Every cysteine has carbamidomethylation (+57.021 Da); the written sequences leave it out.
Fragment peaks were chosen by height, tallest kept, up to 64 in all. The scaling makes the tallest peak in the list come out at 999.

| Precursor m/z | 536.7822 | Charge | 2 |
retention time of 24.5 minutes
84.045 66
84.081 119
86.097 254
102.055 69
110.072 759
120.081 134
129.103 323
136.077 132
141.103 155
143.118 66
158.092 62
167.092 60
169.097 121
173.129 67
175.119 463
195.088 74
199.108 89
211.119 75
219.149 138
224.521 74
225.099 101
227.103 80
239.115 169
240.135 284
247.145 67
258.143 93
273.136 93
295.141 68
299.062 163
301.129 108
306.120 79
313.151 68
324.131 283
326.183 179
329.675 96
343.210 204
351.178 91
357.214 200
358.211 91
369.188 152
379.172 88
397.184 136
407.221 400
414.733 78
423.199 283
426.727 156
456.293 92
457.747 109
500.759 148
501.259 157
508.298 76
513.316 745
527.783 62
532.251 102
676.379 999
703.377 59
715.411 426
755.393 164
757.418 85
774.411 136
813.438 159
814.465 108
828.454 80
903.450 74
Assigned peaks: 175.119 (y1 +R) | 343.210 (y3 +PA) | 456.293 (y4 +L) | 513.316 (y5 +G) | 676.379 (y6 +Y) | 813.438 (y7 +H) | 407.221 (y7²⁺) | 457.747 (y8²⁺ +T) | 501.259 (y9²⁺ +S) | 397.184 (b4) | 158.092 (y1-NH3) | 326.183 (y3-NH3) | 379.172 (b4-H2O) | 369.188 (a4) | 141.103 (int. PA-CO) | 169.097 (int. PA) | 211.119 (int. TH-CO) | 239.115 (int. TH) | 273.136 (int. HY-CO) | 301.129 (int. HY) | 86.097 (immonium L/I) | 110.072 (immonium H) | 136.077 (immonium Y)
Candidate peptides:
* ASTHYGLPAR	secure, 99%
Modifications: none
Chemical formula: C47H73N15O14

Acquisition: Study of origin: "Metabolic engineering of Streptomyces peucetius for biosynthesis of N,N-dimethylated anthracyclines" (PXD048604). The sample comes from Streptomyces peucetius subsp. caesius. The enzyme used for digestion was trypsin. Instrument used: Q Exactive HF. Fragmentation used: HCD.